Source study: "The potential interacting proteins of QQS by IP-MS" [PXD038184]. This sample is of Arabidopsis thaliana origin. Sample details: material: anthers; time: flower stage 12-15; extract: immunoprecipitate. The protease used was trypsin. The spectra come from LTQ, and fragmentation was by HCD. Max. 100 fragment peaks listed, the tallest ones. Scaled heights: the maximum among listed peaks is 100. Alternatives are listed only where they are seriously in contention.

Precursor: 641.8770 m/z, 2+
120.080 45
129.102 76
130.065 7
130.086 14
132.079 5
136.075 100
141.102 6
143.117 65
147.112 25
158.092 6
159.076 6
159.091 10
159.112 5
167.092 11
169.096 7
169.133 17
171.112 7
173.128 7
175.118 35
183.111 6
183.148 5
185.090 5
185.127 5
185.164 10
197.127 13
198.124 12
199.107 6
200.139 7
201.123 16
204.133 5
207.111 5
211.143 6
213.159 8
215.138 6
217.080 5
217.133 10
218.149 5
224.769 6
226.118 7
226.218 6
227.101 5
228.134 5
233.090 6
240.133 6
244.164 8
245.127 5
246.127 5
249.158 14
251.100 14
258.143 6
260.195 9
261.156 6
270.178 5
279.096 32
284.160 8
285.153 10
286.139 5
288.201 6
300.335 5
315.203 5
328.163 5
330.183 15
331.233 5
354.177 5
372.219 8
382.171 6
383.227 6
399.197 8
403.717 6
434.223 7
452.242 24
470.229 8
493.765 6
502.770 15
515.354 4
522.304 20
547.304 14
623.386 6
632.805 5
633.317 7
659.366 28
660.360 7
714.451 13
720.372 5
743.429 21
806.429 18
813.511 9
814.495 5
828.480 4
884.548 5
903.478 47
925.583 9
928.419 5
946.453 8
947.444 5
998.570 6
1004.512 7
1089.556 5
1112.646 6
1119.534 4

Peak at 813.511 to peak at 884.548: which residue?
That is a gap of 71.037, so it matches alanine (A) (residue mass 71.037).

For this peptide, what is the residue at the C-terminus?
Lysine [K].

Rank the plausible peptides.
[Carbamidomethyl]-INNAVAQALLAK - probable, 90%

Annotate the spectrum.
129.102 -> y1-H2O, 130.086 -> y1-NH3, 143.117 -> a1, 147.112 -> y1, 171.112 -> b1, 200.139 -> y2-H2O, 201.123 -> y2-NH3, 218.149 -> y2, 285.153 -> b2, 331.233 -> y3, 382.171 -> b3-NH3, 399.197 -> b3, 470.229 -> b4, 515.354 -> y5, 714.451 -> y7, 813.511 -> y8, 884.548 -> y9, 1112.646 -> y11